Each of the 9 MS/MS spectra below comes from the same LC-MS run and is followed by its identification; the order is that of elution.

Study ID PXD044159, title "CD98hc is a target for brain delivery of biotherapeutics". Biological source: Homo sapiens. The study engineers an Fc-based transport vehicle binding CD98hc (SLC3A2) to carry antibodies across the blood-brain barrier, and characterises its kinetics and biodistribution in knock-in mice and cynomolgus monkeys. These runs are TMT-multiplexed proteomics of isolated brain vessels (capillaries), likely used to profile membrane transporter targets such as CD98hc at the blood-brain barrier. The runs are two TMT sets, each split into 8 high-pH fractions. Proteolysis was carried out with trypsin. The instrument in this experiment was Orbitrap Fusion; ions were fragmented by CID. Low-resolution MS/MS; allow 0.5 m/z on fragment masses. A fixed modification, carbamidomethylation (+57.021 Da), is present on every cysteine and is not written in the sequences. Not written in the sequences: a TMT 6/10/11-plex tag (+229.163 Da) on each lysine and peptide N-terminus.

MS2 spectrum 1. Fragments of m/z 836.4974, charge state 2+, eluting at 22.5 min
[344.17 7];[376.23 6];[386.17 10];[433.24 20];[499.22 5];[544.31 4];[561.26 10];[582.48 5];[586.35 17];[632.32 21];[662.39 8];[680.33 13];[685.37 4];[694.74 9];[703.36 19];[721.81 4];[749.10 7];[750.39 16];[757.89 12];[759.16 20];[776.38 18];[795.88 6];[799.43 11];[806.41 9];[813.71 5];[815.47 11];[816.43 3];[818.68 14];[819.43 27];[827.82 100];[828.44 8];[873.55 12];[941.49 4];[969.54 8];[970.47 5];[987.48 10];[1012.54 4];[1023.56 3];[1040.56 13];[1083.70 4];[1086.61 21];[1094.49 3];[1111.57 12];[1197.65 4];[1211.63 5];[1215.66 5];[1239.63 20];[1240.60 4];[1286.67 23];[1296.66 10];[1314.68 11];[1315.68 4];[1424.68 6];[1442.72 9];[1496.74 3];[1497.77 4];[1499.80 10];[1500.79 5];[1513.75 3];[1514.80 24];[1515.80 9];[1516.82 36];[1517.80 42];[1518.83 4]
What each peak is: 376.23 [y1], 386.17 [b1], 433.24 [y2], 544.31 [y3-NH3], 561.26 [y3], 586.35 [b3], 632.32 [y4], 703.36 [y5], 799.43 [b5], 827.82 [precursor-H2O++], 873.55 [y7], 941.49 [a7], 969.54 [b7], 987.48 [y8], 1012.54 [a8], 1023.56 [b8-NH3], 1040.56 [b8], 1083.70 [a9], 1086.61 [y9], 1094.49 [b9-NH3], 1111.57 [b9], 1197.65 [y10-H2O], 1211.63 [a10], 1215.66 [y10], 1239.63 [b10], 1240.60 [b10 iso1], 1286.67 [y11], 1296.66 [b11]
Best candidate: RAEVNGLAAQGK (99%)
PTMs: only the fixed ones | Mass error: -1.9 ppm | Cleavages seen: 10 of 11

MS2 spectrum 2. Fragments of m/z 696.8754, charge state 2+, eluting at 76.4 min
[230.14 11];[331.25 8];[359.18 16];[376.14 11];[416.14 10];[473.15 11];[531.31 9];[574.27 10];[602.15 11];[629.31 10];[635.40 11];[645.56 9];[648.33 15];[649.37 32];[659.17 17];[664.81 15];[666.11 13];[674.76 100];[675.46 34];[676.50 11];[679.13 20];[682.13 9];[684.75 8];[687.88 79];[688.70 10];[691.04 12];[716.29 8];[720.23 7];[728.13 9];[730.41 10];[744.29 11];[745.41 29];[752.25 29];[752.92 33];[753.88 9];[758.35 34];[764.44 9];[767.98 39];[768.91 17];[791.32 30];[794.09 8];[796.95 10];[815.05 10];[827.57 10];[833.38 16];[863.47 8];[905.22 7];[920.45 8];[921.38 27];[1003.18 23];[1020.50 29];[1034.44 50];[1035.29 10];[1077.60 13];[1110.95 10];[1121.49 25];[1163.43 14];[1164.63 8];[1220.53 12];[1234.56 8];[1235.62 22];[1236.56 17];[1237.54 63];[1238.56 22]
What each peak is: 331.25 [a1], 359.18 [b1], 416.14 [b2], 574.27 [a3], 602.15 [b3], 635.40 [y5], 659.17 [b4], 687.88 [precursor-H2O++], 716.29 [y6-H2O], 758.35 [b5], 791.32 [y7], 921.38 [b6], 1020.50 [b7], 1034.44 [y9], 1035.29 [y9 iso1], 1121.49 [b8]
Best candidate: EGWGVYVTPR (99%)
PTMs: only the fixed ones | Mass error: -2.7 ppm | Cleavages seen: 8 of 9

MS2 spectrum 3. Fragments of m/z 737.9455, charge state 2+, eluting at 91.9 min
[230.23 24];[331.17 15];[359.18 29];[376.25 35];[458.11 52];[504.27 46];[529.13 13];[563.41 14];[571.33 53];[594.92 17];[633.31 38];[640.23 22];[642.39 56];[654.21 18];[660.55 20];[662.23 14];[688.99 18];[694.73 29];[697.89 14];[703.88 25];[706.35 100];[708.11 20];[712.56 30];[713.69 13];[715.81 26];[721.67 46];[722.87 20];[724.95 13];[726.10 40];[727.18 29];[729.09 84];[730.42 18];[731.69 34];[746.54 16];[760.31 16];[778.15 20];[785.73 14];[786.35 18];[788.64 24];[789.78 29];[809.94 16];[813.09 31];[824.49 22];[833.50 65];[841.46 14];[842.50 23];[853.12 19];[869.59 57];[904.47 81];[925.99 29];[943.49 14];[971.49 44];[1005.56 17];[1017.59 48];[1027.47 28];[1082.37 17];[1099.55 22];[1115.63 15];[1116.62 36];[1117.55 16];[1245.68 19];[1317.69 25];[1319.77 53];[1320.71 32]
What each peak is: 331.17 [a1], 359.18 [b1], 376.25 [y1], 458.11 [b2], 504.27 [y2], 571.33 [b3], 633.31 [y3], 642.39 [b4], 729.09 [precursor-H2O++], 746.54 [y4], 824.49 [b6-H2O], 833.50 [y5], 842.50 [b6], 904.47 [y6], 943.49 [a7], 971.49 [b7], 1017.59 [y7], 1099.55 [b8], 1116.62 [y8], 1117.55 [y8 iso1]
Best candidate: EVLASLEQK (99%)
PTMs: only the fixed ones | Mass error: -3.0 ppm | Cleavages seen: 8 of 8

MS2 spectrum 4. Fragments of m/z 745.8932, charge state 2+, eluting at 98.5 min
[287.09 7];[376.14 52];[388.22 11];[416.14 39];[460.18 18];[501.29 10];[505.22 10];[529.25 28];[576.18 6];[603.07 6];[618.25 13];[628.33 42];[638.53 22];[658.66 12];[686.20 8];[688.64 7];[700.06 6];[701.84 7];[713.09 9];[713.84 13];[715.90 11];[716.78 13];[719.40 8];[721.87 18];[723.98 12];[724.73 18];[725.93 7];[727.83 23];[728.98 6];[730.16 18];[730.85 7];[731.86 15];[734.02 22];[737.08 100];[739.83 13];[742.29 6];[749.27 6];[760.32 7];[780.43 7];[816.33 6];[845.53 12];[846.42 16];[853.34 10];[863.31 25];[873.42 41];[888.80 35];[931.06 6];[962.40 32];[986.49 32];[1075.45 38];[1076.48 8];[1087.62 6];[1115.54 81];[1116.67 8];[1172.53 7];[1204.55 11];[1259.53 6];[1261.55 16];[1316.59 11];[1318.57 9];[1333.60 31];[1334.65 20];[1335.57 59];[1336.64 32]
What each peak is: 287.09 [b1], 376.14 [y4], 388.22 [a2], 416.14 [b2], 501.29 [a3], 505.22 [y5], 529.25 [b3], 618.25 [y6], 628.33 [b4], 737.08 [precursor-H2O++], 742.29 [b5], 749.27 [y7], 846.42 [y8-NH3], 863.31 [y8], 873.42 [b6], 962.40 [y9], 986.49 [b7], 1075.45 [y10], 1076.48 [y10 iso1], 1087.62 [a8], 1115.54 [b8], 1116.67 [b8 iso1], 1172.53 [b9], 1204.55 [y11], 1259.53 [b10], 1316.59 [b11]
Best candidate: GEIVNMLEGSGR (99%)
PTMs: only the fixed ones | Mass error: -2.9 ppm | Cleavages seen: 11 of 11

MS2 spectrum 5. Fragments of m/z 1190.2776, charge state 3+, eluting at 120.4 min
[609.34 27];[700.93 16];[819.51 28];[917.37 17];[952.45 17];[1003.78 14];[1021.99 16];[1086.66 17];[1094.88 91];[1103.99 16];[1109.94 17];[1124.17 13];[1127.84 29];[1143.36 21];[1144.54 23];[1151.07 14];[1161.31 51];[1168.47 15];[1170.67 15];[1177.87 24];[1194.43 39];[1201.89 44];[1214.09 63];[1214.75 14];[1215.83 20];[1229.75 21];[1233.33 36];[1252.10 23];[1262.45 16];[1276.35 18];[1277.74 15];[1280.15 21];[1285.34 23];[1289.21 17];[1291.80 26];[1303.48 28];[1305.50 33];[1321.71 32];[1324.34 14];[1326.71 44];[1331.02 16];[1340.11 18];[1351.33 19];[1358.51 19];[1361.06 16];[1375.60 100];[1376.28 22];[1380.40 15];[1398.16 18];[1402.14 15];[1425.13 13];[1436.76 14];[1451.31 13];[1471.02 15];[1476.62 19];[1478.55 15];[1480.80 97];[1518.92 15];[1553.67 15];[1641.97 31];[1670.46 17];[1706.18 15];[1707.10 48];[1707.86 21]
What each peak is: 609.34 [b4], 700.93 [y10++], 819.51 [b6], 917.37 [y6], 952.45 [y14++], 1086.66 [b9], 1094.88 [y28+++], 1143.36 [y8], 1214.09 [b21++], 1214.75 [b10], 1233.33 [y20-H2O++], 1262.45 [b22++], 1291.80 [y21++], 1326.71 [b23++], 1375.60 [y23++], 1553.67 [b27++], 1641.97 [y28++]
Best candidate: GPPQPLPAVQPSGPINMEETRPEGSYFSK (90%)
PTMs: only the fixed ones | Mass error: -9.2 ppm | Cleavages seen: 12 of 28

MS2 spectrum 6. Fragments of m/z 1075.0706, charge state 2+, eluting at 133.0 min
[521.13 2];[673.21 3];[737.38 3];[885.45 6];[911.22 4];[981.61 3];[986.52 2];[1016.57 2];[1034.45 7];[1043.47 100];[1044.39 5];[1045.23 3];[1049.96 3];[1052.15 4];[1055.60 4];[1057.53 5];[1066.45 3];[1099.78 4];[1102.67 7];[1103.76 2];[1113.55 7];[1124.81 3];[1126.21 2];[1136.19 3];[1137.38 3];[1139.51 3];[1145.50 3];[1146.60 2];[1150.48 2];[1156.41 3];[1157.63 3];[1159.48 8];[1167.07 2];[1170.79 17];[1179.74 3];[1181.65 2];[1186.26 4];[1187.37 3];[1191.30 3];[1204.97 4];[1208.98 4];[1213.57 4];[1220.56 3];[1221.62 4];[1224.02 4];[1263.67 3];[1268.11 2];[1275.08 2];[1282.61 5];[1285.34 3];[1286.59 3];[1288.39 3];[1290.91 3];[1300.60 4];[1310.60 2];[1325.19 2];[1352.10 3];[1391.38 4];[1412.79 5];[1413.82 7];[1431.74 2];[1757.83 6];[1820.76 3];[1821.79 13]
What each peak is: 1282.61 [y11], 1412.79 [b11]
Best candidate: VPLSQLLTSEDM[Oxidation]TVSQR (90%)
PTMs: oxidation on M12 | Mass error: -1.5 ppm | Cleavages seen: 2 of 16

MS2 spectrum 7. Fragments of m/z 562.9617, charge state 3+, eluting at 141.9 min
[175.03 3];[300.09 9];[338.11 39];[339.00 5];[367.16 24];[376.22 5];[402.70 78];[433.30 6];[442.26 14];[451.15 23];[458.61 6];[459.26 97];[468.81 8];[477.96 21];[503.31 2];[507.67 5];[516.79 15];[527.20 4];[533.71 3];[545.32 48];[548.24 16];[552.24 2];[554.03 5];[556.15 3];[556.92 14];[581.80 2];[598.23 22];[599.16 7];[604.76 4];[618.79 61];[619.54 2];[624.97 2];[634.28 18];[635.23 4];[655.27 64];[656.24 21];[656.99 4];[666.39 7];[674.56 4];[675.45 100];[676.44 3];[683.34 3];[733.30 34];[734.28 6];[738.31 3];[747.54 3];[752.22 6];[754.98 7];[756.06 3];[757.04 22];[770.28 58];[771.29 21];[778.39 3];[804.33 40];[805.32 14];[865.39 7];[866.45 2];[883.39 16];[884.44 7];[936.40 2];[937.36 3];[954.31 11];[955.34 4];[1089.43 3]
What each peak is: 175.03 [y1], 300.09 [y4++], 338.11 [y2], 367.16 [b5++], 402.70 [b6++], 442.26 [y7++], 451.15 [y3], 459.26 [b7++], 477.96 [y8++], 503.31 [b3], 507.67 [b8-H2O++], 516.79 [b8++], 527.20 [y9++], 545.32 [b9++], 556.92 [precursor-H2O+++], 598.23 [y4], 599.16 [y4 iso1], 618.79 [b10++], 634.28 [b4], 635.23 [b4 iso1], 655.27 [y5], 656.24 [y5 iso1], 675.45 [b11++], 733.30 [b5], 734.28 [b5 iso1], 757.04 [b12++], 770.28 [y6], 771.29 [y6 iso1], 804.33 [b6], 805.32 [b6 iso1], 865.39 [y7-H2O], 866.45 [y7-H2O iso1], 883.39 [y7], 884.44 [y7 iso1], 936.40 [y8-H2O], 937.36 [y8-NH3], 954.31 [y8], 955.34 [y8 iso1], 1089.43 [b9]
Best candidate: SADMVALDGFIYR (99%)
PTMs: only the fixed ones | Mass error: -1.0 ppm | Cleavages seen: 10 of 12

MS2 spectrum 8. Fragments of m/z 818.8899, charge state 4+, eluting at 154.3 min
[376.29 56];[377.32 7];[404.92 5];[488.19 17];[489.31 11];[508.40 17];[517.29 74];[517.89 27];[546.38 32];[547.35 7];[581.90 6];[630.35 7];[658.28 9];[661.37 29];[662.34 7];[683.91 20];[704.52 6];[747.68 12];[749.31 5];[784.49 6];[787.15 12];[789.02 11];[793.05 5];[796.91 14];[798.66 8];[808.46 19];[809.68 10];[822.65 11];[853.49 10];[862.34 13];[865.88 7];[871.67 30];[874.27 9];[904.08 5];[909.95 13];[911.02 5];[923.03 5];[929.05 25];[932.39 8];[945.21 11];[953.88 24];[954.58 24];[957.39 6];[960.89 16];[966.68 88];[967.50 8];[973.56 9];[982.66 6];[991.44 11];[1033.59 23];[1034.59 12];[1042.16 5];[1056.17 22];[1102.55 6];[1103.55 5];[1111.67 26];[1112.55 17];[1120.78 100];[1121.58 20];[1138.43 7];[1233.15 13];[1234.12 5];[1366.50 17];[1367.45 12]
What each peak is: 376.29 [y1], 377.32 [y1 iso1], 404.92 [y5++], 489.31 [y2], 517.29 [y8++], 546.38 [y3], 547.35 [y3 iso1], 581.90 [y9++], 661.37 [y4], 662.34 [y4 iso1], 683.91 [y11++ or b10++], 749.31 [b4], 784.49 [y13++], 789.02 [b12++], 808.46 [y5], 853.49 [b13++], 862.34 [b5], 953.88 [b15++ or y16++], 973.56 [b16-H2O++ or b6-H2O], 982.66 [b16++], 991.44 [b6], 1033.59 [y8], 1034.59 [y8 iso1], 1056.17 [b17++], 1111.67 [b18-H2O++], 1120.78 [b18++], 1138.43 [b7], 1233.15 [b21++], 1366.50 [b10], 1367.45 [b10 iso1]
Best candidate: NMNCIEM[Oxidation]GGNPLENSGFEPGAFDGLK (98%)
PTMs: oxidation on M7 | Mass error: -1.5 ppm | Cleavages seen: 15 of 25

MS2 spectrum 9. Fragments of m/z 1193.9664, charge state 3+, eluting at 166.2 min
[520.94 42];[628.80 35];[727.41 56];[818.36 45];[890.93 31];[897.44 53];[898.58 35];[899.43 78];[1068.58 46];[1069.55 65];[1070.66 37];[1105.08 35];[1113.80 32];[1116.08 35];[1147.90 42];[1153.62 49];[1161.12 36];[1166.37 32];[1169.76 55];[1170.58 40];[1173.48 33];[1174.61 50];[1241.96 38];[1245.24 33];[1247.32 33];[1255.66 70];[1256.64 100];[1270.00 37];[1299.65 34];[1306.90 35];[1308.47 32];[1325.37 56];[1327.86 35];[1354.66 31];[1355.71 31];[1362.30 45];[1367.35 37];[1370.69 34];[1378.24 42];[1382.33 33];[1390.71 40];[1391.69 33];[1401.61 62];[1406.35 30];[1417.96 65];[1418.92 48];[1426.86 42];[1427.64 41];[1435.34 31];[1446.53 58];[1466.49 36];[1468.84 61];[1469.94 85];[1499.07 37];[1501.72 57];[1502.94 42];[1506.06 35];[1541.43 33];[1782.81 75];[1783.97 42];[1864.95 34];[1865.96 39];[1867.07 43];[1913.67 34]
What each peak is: 727.41 [b6], 818.36 [y5], 897.44 [b8], 898.58 [b8 iso1], 899.43 [y15++], 1068.58 [y7], 1069.55 [b10], 1070.66 [b10 iso1], 1113.80 [y19++], 1169.76 [y8], 1170.58 [y8 iso1], 1255.66 [b11], 1256.64 [b24++ or y21++], 1325.37 [b25++], 1354.66 [b12], 1355.71 [b12 iso1], 1426.86 [y11], 1446.53 [b27++], 1782.81 [b16], 1783.97 [b16 iso1]
Best candidate: AAQAGVAVGDWVLSIDGENAGSLTHIEAQNK (90%)
PTMs: only the fixed ones | Mass error: +1.1 ppm | Cleavages seen: 12 of 30